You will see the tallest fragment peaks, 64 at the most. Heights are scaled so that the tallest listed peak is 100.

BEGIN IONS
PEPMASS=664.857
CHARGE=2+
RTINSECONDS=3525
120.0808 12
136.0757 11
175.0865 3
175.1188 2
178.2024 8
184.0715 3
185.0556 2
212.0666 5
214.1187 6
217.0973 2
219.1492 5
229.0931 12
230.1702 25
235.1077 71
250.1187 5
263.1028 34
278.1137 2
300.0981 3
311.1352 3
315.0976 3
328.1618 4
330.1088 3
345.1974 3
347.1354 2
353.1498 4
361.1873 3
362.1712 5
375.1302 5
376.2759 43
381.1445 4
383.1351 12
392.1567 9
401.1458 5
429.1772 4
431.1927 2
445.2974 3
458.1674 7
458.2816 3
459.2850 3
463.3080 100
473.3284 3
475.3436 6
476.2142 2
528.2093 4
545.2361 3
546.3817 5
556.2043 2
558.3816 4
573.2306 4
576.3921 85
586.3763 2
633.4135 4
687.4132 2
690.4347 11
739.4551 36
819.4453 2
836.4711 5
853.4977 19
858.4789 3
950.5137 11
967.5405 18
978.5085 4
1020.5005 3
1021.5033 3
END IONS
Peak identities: 463.3080 (y2); 576.3921 (y3); 235.1077 (a2); 376.2759 (y1); 739.4551 (y4); 263.1028 (b2); 230.1702 (cleaved tag); 853.4977 (y5); 967.5405 (y6); 229.0931 (NN internal); 120.0808 (immonium F); 136.0757 (immonium Y); 950.5137 (y6-NH3); 392.1567 (NNY internal); 214.1187 (VN internal); 362.1712 (b3); 836.4711 (y5-NH3); 250.1187 (NY-CO internal); 558.3816 (y3-H2O); 328.1618 (VNN internal); 573.2306 (b5-NH3); 361.1873 (FVN internal); 445.2974 (y2-H2O); 278.1137 (NY internal); 476.2142 (b4)
Match: DFVNNYLSK(+229.16), probability 99%
Elemental formula: C58[13C]4H94N13[15N]O18
Share of listed intensity explained: 77%
Bonds covered: 7 of 8
Protein: Mitochondrial inner membrane m-AAA protease component AFG3L2 (Afg3l2, Q8JZQ2)
Residues: 173-181
Measured neutral mass: 1327.699 Da
Order not shown by the fragments: D1-F2

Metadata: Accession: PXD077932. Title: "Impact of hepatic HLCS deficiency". organism=Mus musculus. Experimental condition: run type: fraction series; material: liver; genotype: Hlcs floxed; time: 24 h fasted; tmt mix: eGFP-injected control and iCre-injected Hlcs liver knockout; fraction: 13. Proteolysis: trypsin. MS2 spectra: HCD, acquired on Orbitrap Fusion Lumos.